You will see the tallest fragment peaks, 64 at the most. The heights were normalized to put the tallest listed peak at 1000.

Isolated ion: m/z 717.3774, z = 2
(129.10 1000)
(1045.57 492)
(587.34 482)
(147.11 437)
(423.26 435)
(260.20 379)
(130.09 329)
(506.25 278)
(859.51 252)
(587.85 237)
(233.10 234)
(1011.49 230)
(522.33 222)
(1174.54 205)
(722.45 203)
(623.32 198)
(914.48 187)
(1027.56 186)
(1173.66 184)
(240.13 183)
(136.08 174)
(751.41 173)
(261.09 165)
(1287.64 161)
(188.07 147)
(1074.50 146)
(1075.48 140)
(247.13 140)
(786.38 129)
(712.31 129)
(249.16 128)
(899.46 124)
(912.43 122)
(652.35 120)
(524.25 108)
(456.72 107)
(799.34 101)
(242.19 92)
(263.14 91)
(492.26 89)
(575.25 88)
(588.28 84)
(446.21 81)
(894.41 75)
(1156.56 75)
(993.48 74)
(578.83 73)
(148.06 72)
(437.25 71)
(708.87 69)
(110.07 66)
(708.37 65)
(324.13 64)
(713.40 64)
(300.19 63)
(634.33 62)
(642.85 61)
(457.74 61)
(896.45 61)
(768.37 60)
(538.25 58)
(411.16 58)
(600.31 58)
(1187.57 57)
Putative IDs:
#1 MEKGEHSIVYLK (99%)
Chemical formula: C64H104N16O19S
Calculated mass: 1432.7384 Da
Precursor mass error: +1.3 ppm
Explained intensity: 70%
Species: Homo sapiens
Neutral mass: 1432.740 Da
Assignments: {"imm H": 110.07, "y_1-H2O": 129.10, "y_1-NH3": 130.09, "imm Y": 136.08, "y_1": 147.11, "a_2": 233.10, "y_2-H2O": 242.19, "y_2": 260.20, "b_2": 261.09, "internal VY": 263.14, "internal SIV": 300.19, "internal GEH": 324.13, "internal GEHS": 411.16, "y_3": 423.26, "internal HSIV": 437.25, "b_4": 446.21, "b_8²⁺": 456.72, "b_9²⁺": 506.25, "y_4": 522.33, "b_5": 575.25, "y_10-NH3²⁺": 578.83, "y_10²⁺": 587.34, "y_11-H2O²⁺": 642.85, "prec-H2O²⁺": 708.37, "prec-NH3²⁺": 708.87, "b_6": 712.31, "y_6": 722.45, "b_7": 799.34, "y_7": 859.51, "b_8-H2O": 894.41, "b_8": 912.43, "b_9-H2O": 993.48, "b_9": 1011.49, "y_9-H2O": 1027.56, "y_9": 1045.57, "y_10": 1173.66, "b_11": 1287.64}

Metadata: The biological source of the sample is Homo sapiens. Proteolysis: trypsin. The data were collected using HCD fragmentation.